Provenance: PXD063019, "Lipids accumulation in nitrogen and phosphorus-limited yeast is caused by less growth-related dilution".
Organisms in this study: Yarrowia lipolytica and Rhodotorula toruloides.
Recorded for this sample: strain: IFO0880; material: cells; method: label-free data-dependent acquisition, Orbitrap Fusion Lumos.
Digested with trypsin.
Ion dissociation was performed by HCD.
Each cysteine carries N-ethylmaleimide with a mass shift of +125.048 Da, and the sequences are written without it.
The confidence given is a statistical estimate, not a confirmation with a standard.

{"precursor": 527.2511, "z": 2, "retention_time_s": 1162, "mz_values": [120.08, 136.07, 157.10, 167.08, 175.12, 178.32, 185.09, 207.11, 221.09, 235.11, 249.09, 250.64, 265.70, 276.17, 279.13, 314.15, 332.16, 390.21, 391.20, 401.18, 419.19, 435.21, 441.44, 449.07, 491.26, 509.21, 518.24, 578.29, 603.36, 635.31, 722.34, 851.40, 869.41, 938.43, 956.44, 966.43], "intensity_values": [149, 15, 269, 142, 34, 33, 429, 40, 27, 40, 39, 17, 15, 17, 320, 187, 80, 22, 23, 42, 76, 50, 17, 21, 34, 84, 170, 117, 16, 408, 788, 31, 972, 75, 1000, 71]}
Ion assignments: 175.12 = y1 +R, 276.17 = y2 +T, 390.21 = y3 +N, 491.26 = y4 +T, 578.29 = y5 +S, 635.31 = y6 +G, 722.34 = y7 +S, 869.41 = y8 +F, 435.21 = y8²⁺, 956.44 = y9 +S, 185.09 = b2 +PS, 332.16 = b3 +F, 419.19 = b4 +S, 851.40 = y8-H2O, 938.43 = y9-H2O, 167.08 = b2-H2O, 314.15 = b3-H2O, 401.18 = b4-H2O, 157.10 = a2, 391.20 = a4, 518.24 = precursor-H2O²⁺, 207.11 = int. SF-CO, 235.11 = int. SF, 120.08 = Imm-F
Top hit: PSFSGSTNTR
Probability: 0.99
Modified residues: none
Formula: C43H68N14O17
Calculated mass: 1052.4887 Da
Mass error: -1.0 ppm
Explained intensity: 88%
Bond coverage: 9 of 9
Observed mass: 1052.488 Da
Order not fixed by the main ion series: none